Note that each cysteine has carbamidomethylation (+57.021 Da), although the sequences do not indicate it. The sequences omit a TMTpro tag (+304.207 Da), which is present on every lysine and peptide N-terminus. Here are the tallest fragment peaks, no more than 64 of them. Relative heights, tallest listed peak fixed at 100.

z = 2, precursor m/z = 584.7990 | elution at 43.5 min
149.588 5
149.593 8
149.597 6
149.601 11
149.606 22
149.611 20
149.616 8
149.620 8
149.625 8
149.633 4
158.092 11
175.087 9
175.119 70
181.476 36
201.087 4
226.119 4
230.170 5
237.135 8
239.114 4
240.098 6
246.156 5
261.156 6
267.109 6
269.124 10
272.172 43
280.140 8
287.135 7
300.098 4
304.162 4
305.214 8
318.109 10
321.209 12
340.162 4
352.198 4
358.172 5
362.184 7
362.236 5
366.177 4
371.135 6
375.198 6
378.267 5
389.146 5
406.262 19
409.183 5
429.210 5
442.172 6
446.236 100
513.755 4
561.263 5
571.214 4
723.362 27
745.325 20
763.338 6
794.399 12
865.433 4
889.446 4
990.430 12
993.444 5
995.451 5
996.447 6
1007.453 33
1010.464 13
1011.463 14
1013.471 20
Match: TW[Oxidation]DAAER (90%)
Mods: oxidation on W2; Share of listed intensity explained: 44%; Cleavages seen: 6 of 6; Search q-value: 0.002; Precursor neutral mass: 1167.583 Da
Peak identities:
149.588 5 unassigned
149.593 8 unassigned
149.597 6 unassigned
149.601 11 unassigned
149.606 22 unassigned
149.611 20 unassigned
149.616 8 unassigned
149.620 8 unassigned
149.625 8 unassigned
149.633 4 unassigned
158.092 11 y1-NH3
175.087 9 unassigned
175.119 70 y1
181.476 36 unassigned
201.087 4 internal-AE
226.119 4 unassigned
230.170 5 unassigned
237.135 8 unassigned
239.114 4 unassigned
240.098 6 unassigned
246.156 5 unassigned
261.156 6 unassigned
267.109 6 unassigned
269.124 10 unassigned
272.172 43 unassigned
280.140 8 unassigned
287.135 7 y2-NH3
300.098 4 unassigned
304.162 4 y2
305.214 8 whole tag
318.109 10 internal-W[Oxidation]D
321.209 12 unassigned
340.162 4 unassigned
352.198 4 unassigned
358.172 5 y3-NH3
362.184 7 unassigned
362.236 5 unassigned
366.177 4 unassigned
371.135 6 unassigned
375.198 6 y3
378.267 5 a1
389.146 5 internal-W[Oxidation]DA
406.262 19 b1
409.183 5 unassigned
429.210 5 y4-NH3
442.172 6 unassigned
446.236 100 y4
513.755 4 unassigned
561.263 5 y5
571.214 4 unassigned
723.362 27 b3
745.325 20 y6-H2O
763.338 6 y6
794.399 12 b4
865.433 4 b5
889.446 4 unassigned
990.430 12 unassigned
993.444 5 unassigned
995.451 5 unassigned
996.447 6 unassigned
1007.453 33 unassigned
1010.464 13 unassigned
1011.463 14 unassigned
1013.471 20 unassigned

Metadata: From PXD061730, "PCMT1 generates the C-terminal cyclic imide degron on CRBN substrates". Species listed for the study: Homo sapiens and Mus musculus. Conditions of this sample: run type: fraction series; material: hippocampus; tmt channels: wild type and Crbn knockout mice (4 each); fraction: 14. The proteins were cleaved with trypsin. Instrument used: Orbitrap Eclipse. Fragmentation used: HCD.